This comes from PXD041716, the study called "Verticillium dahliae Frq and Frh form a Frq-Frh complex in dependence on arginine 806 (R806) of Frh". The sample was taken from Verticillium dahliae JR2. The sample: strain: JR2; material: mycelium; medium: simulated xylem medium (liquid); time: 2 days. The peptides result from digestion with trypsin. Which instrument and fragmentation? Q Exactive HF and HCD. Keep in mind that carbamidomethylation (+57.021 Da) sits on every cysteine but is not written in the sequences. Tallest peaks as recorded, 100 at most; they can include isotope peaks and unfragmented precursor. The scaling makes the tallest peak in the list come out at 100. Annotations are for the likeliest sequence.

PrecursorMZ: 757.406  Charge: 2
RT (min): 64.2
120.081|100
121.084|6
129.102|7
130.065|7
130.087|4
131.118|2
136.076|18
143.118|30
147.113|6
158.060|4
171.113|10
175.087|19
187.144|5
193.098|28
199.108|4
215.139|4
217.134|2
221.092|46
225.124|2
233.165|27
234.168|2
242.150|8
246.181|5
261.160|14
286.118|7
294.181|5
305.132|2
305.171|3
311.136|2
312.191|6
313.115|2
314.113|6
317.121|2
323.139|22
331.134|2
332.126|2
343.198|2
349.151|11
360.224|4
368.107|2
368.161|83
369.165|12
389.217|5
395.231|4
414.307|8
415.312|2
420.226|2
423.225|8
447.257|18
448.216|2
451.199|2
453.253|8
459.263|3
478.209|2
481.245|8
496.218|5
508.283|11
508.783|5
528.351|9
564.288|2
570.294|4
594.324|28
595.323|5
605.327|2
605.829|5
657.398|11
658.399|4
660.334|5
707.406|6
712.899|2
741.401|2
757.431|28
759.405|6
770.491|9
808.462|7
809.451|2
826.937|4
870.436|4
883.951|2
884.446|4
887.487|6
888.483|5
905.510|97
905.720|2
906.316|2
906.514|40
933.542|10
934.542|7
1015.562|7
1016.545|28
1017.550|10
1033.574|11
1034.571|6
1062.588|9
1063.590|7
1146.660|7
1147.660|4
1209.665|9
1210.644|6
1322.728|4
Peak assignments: 147.113 [y1], 246.181 [y2], 360.224 [y3], 447.257 [y4], 594.324 [y5], 707.406 [y6], 808.462 [y7], 905.510 [y8], 1033.574 [y9], 1146.660 [y10], 221.092 [b2], 368.161 [b3], 481.245 [b4], 129.102 [y1-H2O], 130.087 [y1-NH3], 343.198 [y3-NH3], 1015.562 [y9-H2O], 1016.545 [y9-NH3], 508.283 [y9-H2O++], 193.098 [a2], 453.253 [a4], 171.113 [internal PT-CO], 187.144 [internal TI-CO], 199.108 [internal PT], 215.139 [internal TI], 233.165 [internal FI-CO], 242.150 [internal IQ], 261.160 [internal FI], 294.181 [internal PTI-H2O], 312.191 [internal PTI], 349.151 [internal FSN], 389.217 [internal FIQ], 459.263 [internal PTIF], 660.334 [internal PTIFSN], 120.081 [F immonium], 136.076 [Y immonium], 121.084 [F immonium isotope], 234.168 [internal FI-CO isotope], 369.165 [b3 isotope], 508.783 [y9-H2O++ isotope], 595.323 [y5 isotope], 906.514 [y8 isotope], 1017.550 [y9-NH3 isotope], 1034.571 [y9 isotope], 1147.660 [y10 isotope]
Hits:
#1 GYFIQPTIFSNVK, 0.99
Share of listed intensity explained: 70%
Bonds covered: 11 of 12
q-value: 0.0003
Source protein: Aldehyde dehydrogenase (BJF96_g7982, A0A2J8BVM0)
Position in protein: 374-386
Precursor neutral mass: 1512.797 Da